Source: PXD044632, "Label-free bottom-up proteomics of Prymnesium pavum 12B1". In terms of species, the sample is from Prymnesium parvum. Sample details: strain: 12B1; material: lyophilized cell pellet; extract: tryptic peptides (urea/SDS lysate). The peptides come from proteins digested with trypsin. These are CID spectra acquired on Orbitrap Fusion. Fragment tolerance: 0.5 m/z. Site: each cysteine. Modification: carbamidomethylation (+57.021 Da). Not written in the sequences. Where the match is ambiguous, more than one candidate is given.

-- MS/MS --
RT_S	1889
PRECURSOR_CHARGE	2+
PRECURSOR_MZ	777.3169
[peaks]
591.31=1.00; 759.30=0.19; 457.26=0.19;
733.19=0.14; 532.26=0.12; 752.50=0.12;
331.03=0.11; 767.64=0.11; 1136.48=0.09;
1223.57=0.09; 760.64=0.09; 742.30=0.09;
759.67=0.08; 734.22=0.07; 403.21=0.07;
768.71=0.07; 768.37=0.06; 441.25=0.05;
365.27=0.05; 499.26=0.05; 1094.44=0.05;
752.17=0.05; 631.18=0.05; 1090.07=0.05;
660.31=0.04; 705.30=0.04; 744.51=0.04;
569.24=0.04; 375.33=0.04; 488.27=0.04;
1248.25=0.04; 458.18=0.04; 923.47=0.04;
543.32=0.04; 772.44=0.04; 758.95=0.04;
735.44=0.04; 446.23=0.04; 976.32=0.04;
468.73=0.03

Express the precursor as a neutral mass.
Take the m/z, subtract 1.00728, multiply what remains by 2, and you get 1552.619 Da.

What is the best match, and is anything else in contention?
CAVSCGVCQPQCK
Match probability: 99%
Alternative assignments: nothing close

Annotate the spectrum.
b3 331.03
y4 532.26
y5 660.31
p-H2O²⁺ 768.37
y8 976.32
y9 1136.48
y10 1223.57

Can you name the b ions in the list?
b3.

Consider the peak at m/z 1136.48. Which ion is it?
The ion at m/z 1136.48 is y9, corresponding to the last 9 residues (CGVCQPQCK), charge 1+.